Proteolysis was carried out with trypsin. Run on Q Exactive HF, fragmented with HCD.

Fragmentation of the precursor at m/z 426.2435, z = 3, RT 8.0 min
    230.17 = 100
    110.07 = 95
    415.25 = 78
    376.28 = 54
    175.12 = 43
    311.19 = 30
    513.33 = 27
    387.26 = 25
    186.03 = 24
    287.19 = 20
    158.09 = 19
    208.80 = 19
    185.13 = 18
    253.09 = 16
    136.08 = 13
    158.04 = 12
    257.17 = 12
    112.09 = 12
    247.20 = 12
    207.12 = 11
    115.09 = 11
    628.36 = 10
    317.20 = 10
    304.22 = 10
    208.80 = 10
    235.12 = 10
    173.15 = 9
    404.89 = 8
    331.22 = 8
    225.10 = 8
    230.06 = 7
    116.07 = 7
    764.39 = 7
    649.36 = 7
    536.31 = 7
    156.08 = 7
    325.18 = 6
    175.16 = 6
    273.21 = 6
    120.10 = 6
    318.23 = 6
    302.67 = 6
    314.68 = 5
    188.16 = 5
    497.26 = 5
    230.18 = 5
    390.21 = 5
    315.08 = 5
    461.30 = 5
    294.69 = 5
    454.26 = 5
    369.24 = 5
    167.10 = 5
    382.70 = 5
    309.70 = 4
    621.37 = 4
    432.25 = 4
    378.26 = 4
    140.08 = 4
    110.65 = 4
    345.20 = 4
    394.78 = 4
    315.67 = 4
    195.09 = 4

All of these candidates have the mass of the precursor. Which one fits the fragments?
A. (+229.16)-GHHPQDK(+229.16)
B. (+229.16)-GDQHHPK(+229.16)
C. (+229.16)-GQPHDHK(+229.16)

C

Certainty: 99%
Fragment assignments:
y1: 376.28
y2: 513.33
y2++: 257.17
y3: 628.36
y3++: 314.68
b1: 287.19
b2: 415.25
b4: 649.36
b4++: 325.18
b5: 764.39
b5++: 382.70
a2: 387.26
a4: 621.37
imm H: 110.07
tag ion: 230.17